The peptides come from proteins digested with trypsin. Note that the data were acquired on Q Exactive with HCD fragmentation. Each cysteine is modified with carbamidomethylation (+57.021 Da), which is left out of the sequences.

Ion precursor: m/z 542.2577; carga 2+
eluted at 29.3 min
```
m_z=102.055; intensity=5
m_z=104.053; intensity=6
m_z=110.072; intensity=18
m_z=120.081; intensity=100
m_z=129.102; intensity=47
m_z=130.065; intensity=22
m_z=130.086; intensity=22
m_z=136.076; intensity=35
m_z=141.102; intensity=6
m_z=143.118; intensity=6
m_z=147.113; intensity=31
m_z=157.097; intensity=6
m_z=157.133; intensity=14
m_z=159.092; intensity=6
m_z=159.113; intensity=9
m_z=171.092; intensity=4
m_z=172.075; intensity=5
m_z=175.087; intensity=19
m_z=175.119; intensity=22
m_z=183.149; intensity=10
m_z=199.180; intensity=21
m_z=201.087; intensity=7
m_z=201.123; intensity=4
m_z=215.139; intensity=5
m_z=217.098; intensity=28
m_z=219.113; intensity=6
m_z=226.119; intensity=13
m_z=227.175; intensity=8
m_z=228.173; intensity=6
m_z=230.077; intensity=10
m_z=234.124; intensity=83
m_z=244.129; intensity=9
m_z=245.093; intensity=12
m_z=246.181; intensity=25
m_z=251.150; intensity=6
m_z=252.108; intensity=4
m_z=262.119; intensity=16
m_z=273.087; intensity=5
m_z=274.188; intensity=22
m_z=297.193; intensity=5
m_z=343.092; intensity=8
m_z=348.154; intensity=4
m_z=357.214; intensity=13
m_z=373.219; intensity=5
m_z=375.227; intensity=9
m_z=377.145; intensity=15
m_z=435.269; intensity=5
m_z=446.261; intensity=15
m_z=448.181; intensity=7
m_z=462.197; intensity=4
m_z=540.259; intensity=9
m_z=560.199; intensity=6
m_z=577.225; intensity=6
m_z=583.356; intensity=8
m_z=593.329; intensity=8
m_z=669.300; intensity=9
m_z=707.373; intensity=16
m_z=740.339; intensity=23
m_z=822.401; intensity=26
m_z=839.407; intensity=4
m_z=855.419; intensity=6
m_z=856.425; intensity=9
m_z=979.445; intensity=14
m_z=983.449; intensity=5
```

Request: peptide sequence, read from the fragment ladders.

The precursor at m/z 542.2577, charge 2+, has a neutral mass of 1082.501 Da.

y series, reading in from the C-terminus, initial value water plus a proton (19.018):
y1 147.113: +128.095 = K
y2 246.181: +99.068 = V
y3 375.227: +129.046 = E
y4 446.261: +71.034 = A
y5 593.329: +147.068 = F
y6 707.373: +114.044 = N
y7 822.401: +115.028 = tentatively D
Last y ion to MH+: 261.11 = perhaps F + N (order unknown)

We read the b series from the N-terminus, starting from a proton (1.007):
b2 262.119: +261.112 = perhaps F + N (order unknown)
b3 377.145: +115.026 = tentatively D

What the steps support is [261.112 Da][115.026 Da]NFAEVK; they leave the rest open.

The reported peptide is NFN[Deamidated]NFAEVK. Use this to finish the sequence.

NF accounts for the 261.112 gap (calc. 261.111).
N[Deamidated] accounts for the 115.026 gap (calc. 115.027).
Total: 1082.503 Da calculated, 1082.501 Da from the precursor.

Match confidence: secure
Ion assignments: {"immonium E": 102.06, "immonium F": 120.08, "y1-H2O+": 129.10, "y1-NH3+": 130.09, "y1+": 147.11, "int. AE": 201.09, "int. FA": 219.11, "int. N[Deamidated]N": 230.08, "a2+": 234.12, "b2-NH3+": 245.09, "y2+": 246.18, "b2+": 262.12, "int. FAE": 348.15, "y3-H2O+": 357.21, "y3+": 375.23, "b3+": 377.15, "y4+": 446.26, "int. N[Deamidated]NFA": 448.18, "int. NFAE": 462.20, "y5+": 593.33, "y6+": 707.37, "y7+": 822.40}